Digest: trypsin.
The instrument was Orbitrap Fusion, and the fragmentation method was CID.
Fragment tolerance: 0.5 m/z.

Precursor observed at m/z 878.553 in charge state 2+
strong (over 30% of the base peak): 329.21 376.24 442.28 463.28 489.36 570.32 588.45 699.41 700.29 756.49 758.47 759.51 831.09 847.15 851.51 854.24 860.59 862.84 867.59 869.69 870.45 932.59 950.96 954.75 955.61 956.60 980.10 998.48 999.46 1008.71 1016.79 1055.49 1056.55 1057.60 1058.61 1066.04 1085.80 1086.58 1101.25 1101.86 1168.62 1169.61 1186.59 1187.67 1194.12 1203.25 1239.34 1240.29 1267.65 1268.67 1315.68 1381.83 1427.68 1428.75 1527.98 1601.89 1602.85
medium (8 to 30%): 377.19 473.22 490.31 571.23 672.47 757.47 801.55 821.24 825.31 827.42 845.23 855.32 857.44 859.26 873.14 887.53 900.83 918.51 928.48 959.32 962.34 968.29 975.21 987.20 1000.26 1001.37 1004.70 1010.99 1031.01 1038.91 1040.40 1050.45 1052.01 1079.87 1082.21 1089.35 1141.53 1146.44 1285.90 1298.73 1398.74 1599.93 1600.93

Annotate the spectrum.
329.21 b1
376.24 y1
377.19 y1 M+1
442.28 b2
489.36 y2
490.31 y2 M+1
570.32 b3
588.45 y3
699.41 b4
700.29 b4 M+1
756.49 b5
758.47 y5
851.51 b6-H2O
869.69 parent-H2O^2+
887.53 y6
998.48 b7
1055.49 b8
1056.55 b8 M+1
1057.60 y8
1168.62 b9
1186.59 y9
1267.65 b10
1427.68 y11

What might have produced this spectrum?
#1 [+229.1629]-VIQEGLEGLVLK[+229.1629] | near certain

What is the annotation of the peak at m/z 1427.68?
Assignment for m/z 1427.68: y11, i.e. the last 11 residues (IQEGLEGLVLK), charge 1+.

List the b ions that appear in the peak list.
b1, b2, b3, b4, b5, b7, b8, b9 and b10.